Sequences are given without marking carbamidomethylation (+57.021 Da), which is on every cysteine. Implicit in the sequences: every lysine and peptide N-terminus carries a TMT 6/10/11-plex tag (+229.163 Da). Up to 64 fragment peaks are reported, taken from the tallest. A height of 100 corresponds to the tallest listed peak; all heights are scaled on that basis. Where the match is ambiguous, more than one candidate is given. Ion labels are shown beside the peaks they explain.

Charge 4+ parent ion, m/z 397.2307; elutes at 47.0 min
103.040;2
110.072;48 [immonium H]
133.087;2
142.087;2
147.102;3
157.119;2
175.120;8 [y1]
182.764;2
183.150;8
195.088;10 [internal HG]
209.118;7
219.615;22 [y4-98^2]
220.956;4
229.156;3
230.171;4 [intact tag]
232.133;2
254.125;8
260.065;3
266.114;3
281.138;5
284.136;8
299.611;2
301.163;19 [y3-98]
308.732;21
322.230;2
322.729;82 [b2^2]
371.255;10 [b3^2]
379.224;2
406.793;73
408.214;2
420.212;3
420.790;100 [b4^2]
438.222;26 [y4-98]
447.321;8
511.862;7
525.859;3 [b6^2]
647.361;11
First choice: GKPVPIHGS(+79.97)R
Posterior probability: 0.99
Chemical formula: C62[13C]8H119N18[15N]2O19P
Calculated monoisotopic mass: 1584.8907 Da
Matched intensity: 63%
Backbone bonds with an ion: 5 of 9
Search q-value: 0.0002
Precursor neutral mass: 1584.894 Da

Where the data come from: The sample material stems from Mus musculus. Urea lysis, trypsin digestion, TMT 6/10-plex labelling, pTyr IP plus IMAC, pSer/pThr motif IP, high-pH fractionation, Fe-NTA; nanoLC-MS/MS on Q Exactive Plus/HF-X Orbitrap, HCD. The sample: method: TMT labelled, phosphopeptide enrichment, LC-MS/MS. Enzyme used for proteolysis: trypsin. Fragmented by HCD.